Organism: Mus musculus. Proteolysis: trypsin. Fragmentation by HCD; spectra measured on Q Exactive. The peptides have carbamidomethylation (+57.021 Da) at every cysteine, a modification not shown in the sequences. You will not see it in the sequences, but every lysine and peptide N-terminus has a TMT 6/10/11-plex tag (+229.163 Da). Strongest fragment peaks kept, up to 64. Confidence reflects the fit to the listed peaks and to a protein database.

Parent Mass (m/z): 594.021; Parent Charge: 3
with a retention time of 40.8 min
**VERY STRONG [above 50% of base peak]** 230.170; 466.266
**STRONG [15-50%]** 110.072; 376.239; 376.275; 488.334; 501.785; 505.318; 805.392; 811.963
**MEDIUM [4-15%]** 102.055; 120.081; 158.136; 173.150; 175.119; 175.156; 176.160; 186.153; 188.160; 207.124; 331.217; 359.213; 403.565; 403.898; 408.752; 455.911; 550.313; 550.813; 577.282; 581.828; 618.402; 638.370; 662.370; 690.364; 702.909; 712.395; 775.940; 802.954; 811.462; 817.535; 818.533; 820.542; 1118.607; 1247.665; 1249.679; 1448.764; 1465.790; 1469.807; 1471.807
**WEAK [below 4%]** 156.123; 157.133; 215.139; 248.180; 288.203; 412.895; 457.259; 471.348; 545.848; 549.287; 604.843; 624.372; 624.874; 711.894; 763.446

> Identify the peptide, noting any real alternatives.
#1 EW[+31.9898]LDKIEK (prob. 90%)

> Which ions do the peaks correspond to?
102.055 imm(E)
230.170 intact tag
331.217 a1
359.213 b1
376.275 y1
488.334 y4²⁺
505.318 y2
545.848 y5²⁺
549.287 a2
577.282 b2
581.828 b5²⁺
618.402 y3
638.370 b6²⁺
662.370 a3
690.364 b3
702.909 y7-NH3²⁺
805.392 b4